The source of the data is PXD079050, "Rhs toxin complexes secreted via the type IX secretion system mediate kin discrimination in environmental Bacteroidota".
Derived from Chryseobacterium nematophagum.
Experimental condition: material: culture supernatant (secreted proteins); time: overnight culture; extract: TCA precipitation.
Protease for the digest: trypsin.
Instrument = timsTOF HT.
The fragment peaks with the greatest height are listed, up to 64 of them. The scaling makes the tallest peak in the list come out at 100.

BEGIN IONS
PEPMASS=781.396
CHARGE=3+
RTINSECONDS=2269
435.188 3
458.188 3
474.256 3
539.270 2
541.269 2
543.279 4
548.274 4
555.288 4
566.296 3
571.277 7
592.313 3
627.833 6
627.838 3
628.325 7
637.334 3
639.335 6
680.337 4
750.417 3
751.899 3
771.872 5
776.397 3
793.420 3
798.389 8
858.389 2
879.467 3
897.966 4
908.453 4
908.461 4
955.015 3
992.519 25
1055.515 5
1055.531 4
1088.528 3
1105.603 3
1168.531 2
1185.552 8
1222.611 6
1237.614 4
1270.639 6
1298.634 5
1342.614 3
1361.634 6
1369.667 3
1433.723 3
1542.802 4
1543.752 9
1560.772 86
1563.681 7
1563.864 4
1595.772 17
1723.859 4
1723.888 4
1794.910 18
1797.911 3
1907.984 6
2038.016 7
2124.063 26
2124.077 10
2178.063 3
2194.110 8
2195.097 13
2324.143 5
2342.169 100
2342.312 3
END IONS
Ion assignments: y_5 566.296, y_6 +N 680.337, y_7 +L 793.420, y_8 +D 908.453, y_9 +F 1055.515, y_10^2 +K 592.313, y_11^2 +A 627.833, y_12 +D 1369.667, y_14 +PE 1595.772, y_14^2 798.389, y_15 +K 1723.859, y_16 +A 1794.910, y_16^2 897.966, y_17 +I 1907.984, y_19 +SE 2124.063, y_20 +A 2195.097, b_4 435.188, b_5 +I 548.274, b_10 1088.528, y_7-17 776.397, y_11-17 1237.614, b_11-18^2 571.277, b_12-17 1270.639, b_20-18 2178.063, precursor 2342.169
ID: FASEIAKPEDAKFDLNNGFTK
Reliability: 0.99
Alternative assignments: -
PTMs: none
Elemental formula: C106H160N26O34
Theoretical neutral mass: 2341.1590 Da
Share of listed intensity explained: 49%
Bonds covered: 14 of 20
Residues whose order the peaks leave open: S3-E4, P8-E9, N17-K21
Likely co-fragmented peptide: NFLSNSM[Oxidation]LVNNYK, 2+, precursor 780.38. Ions: y_5 637.334, y_6 750.417, y_10 1185.552, y_11 1298.634